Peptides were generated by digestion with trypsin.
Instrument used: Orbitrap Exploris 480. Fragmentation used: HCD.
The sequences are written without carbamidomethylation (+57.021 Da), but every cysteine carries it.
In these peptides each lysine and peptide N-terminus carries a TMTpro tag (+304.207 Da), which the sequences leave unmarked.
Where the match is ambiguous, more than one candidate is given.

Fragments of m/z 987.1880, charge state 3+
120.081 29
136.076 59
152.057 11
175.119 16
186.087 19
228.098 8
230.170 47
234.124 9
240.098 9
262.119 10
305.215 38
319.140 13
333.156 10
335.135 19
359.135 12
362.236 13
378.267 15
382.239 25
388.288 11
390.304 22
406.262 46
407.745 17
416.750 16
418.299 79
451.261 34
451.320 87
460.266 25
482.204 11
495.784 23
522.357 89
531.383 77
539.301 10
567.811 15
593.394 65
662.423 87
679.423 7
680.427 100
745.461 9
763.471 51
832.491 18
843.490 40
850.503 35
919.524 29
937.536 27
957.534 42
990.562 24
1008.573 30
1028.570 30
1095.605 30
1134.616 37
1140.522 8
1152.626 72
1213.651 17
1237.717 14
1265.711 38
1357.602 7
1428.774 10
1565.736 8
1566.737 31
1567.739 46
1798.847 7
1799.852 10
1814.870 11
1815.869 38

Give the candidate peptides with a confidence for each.
IIMTSSASGIYGNFGQANYSAAK [high]

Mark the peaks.
120.08 [imm. F], 136.08 [imm. Y], 186.09 [GQ internal], 234.12 [NF-CO internal], 262.12 [NF internal], 305.22 [tag ion], 319.14 [GNF internal], 333.16 [FGQ internal], 335.14 [YGN internal], 390.30 [a1+], 418.30 [b1+], 451.32 [y1+], 482.20 [YGNF internal], 522.36 [y2+], 531.38 [b2+], 593.39 [y3+], 662.42 [b3+], 680.43 [y4+], 745.46 [b4-H2O+], 763.47 [b4+], 832.49 [b5-H2O+], 843.49 [y5+], 850.50 [b5+], 919.52 [b6-H2O+], 937.54 [b6+], 957.53 [y6+], 990.56 [b7-H2O+], 1008.57 [b7+], 1028.57 [y7+], 1095.61 [b8+], 1134.62 [b9-H2O+], 1152.63 [b9+], 1213.65 [y9+], 1237.72 [a10+], 1265.71 [b10+], 1428.77 [b11+]

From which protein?
Peroxisomal multifunctional enzyme type 2 (HSD17B4, P51659), residues 146 to 168.